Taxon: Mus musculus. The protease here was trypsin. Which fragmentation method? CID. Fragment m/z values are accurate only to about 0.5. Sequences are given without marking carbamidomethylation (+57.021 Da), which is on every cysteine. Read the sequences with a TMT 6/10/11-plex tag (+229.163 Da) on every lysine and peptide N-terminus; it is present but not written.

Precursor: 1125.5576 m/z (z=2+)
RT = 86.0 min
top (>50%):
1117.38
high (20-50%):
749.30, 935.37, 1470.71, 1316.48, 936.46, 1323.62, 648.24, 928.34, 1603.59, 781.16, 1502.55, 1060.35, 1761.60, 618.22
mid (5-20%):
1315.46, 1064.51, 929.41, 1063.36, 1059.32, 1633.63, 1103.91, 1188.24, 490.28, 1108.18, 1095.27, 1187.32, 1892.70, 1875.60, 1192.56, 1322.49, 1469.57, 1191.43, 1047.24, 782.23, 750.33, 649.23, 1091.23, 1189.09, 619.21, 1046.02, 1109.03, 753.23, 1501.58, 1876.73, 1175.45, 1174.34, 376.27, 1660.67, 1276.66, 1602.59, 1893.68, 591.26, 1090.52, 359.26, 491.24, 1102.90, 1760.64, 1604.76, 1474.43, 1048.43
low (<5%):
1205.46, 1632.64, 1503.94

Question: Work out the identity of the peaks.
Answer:
| m/z | ion |
|---|---|
| 376.27 | y1 |
| 490.28 | y2 |
| 491.24 | y2 13C |
| 591.26 | y3 |
| 618.22 | b3 |
| 619.21 | b3 13C |
| 648.24 | y4 |
| 649.23 | y4 13C |
| 749.30 | y5 |
| 750.33 | y5 13C |
| 753.23 | a4 |
| 781.16 | b4 |
| 782.23 | b4 13C |
| 928.34 | b5 |
| 935.37 | y6 |
| 1059.32 | b6 |
| 1063.36 | y7 |
| 1117.38 | prec-17(2+) |
| 1174.34 | y8-17 |
| 1187.32 | b7 |
| 1191.43 | y8 |
| 1315.46 | b8 |
| 1322.49 | y9 |
| 1469.57 | y10 |
| 1501.58 | b9 |
| 1602.59 | b10 |
| 1632.64 | y11 |

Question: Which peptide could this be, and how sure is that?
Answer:
1. EMQYFMQQWTGTNK (high, 99%)

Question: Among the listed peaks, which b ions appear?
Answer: b3, b4, b5, b6, b7, b8, b9 and b10.

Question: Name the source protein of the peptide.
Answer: Microtubule-associated protein 1B (Map1b, P14873), residues 433 to 446.